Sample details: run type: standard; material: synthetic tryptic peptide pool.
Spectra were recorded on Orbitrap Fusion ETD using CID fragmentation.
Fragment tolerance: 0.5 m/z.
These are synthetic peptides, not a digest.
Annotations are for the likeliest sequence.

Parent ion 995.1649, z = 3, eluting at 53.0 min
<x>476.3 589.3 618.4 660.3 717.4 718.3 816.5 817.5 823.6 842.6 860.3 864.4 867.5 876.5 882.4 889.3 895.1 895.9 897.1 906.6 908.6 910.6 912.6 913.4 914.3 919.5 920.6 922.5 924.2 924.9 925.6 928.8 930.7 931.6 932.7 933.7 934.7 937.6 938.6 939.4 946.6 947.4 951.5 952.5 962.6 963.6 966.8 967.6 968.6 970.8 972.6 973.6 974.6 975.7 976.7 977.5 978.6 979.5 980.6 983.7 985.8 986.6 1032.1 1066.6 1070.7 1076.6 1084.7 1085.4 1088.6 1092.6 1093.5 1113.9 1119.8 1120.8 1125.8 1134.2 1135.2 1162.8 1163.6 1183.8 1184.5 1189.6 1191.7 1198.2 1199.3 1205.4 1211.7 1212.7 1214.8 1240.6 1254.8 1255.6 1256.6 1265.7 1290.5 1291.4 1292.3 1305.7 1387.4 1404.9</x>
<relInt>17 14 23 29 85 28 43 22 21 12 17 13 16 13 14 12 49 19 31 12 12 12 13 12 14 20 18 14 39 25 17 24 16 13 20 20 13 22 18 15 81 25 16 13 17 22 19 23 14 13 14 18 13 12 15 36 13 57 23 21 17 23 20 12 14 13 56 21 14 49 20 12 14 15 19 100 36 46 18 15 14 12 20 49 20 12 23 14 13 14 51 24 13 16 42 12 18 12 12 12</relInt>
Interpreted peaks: 476.3 y4; 589.3 y5 +L; 660.3 y6 +A; 717.4 y7 +G; 816.5 y8 +V; 979.5 y9 +Y; 1092.6 y10 +L; 1191.7 y11 +V; 1183.8 y22(2+); 618.4 b7; 823.6 b17(2+); 897.1 b18(2+) +F; 946.6 b19(2+) +V; 1084.7 b21(2+) +LY; 1134.2 b22(2+) +V; 1162.8 b23(2+) +G; 1198.2 b24(2+) +A; 1254.8 b25(2+) +L; 1290.5 b26(2+) +A; 718.3 y7 iso1; 817.5 y8 iso1; 980.6 y9 iso1; 1093.5 y10 iso1
Candidate sequences: {"PHGAVGVPDQEGISDADFVLYVGALATER": "99%"}
PTMs: none
Chemical formula: C132H203N35O44
Intensity explained: 41%
Specificity: one end was not made by the enzyme